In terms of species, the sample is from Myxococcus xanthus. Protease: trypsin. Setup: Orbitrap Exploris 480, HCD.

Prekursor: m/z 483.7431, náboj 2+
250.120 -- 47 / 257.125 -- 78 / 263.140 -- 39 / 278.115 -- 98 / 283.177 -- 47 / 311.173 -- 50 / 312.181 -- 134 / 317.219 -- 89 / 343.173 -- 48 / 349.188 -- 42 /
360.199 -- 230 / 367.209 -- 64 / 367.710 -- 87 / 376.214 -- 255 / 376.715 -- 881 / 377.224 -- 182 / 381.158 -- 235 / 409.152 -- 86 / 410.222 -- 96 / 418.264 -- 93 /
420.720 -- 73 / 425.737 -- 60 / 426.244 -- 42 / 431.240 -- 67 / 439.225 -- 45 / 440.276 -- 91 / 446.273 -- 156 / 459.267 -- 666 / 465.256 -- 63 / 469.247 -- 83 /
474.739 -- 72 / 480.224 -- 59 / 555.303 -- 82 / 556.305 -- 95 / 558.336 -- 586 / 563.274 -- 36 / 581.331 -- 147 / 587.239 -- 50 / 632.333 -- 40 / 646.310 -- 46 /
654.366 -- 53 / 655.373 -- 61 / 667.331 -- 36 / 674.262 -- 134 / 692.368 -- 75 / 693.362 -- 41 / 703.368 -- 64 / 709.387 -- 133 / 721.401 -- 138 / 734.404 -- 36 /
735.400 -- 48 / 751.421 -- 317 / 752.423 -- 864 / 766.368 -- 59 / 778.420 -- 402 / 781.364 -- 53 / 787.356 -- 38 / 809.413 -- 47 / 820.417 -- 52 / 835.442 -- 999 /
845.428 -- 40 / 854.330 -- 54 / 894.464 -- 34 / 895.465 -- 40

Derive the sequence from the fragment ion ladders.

Precursor record: m/z 483.7431 | charge 2+ | neutral mass 965.472 Da.

y ions, from the C-terminus, starting at water plus a proton (19.018):
y 360.199: +341.181 = unidentified residues
y 459.267: +99.068 = V
y 558.336: +99.069 = V
y 721.401: +163.065 = Y
y 778.420: +57.019 = G
y 835.442: +57.022 = G
Subtract the last y ion from the whole peptide (MH+): 131.04 = M

What the steps support is MGGYVV[341.181]; they leave the rest open.

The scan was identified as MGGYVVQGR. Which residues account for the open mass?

Gap 341.181 -> QGR (341.181)
Whole peptide: calculated 965.475 Da, measured 965.472.

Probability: 0.99
Marked peaks:
278.115 int. GGY
343.173 y3-NH3
360.199 y3
381.158 a4
409.152 b4
459.267 y4
474.739 precursor-H2O++
558.336 y5
721.401 y6
778.420 y7
835.442 y8
Likely interfering peptide: AGQQYTLGK [z=2] - b3 257.125, y3 317.219, y4 418.264, y5 581.331, y6 709.387, y8 894.464